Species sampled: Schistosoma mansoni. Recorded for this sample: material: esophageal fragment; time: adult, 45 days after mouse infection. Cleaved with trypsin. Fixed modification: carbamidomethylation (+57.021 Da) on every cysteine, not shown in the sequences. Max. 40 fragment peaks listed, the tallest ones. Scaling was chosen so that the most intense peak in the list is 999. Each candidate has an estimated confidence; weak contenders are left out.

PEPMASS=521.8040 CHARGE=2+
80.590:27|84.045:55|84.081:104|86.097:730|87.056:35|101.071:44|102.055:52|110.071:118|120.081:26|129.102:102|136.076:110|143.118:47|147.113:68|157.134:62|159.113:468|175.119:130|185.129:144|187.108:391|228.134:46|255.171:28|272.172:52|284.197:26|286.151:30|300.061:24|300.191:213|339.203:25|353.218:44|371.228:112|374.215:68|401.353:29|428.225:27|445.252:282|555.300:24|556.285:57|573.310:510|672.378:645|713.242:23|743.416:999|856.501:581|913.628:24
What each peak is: 84.05 [Imm-Q-NH3] | 86.10 [Imm-L/I] | 101.07 [Imm-Q] | 157.13 [internal IA-CO] | 159.11 [a2+] | 175.12 [y1+] | 185.13 [internal IA] | 187.11 [b2+] | 228.13 [internal VQ] | 284.20 [internal VIA] | 286.15 [y2-NH3+] | 300.19 [b3+] | 353.22 [b4-H2O+] | 371.23 [b4+] | 374.22 [y3+] | 428.23 [y4-NH3+] | 445.25 [y4+] | 556.29 [y5-NH3+] | 573.31 [y5+] | 672.38 [y6+] | 743.42 [y7+] | 856.50 [y8+]
Hits:
1) SVIAVQAAQR (99%)
Modified residues: none
Precursor error: +0.3 ppm
Intensity explained: 86%
Backbone bonds with an ion: 7 of 9
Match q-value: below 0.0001
Protein match: Calcium uniporter protein (A0A3Q0KH70)
Location: 185-194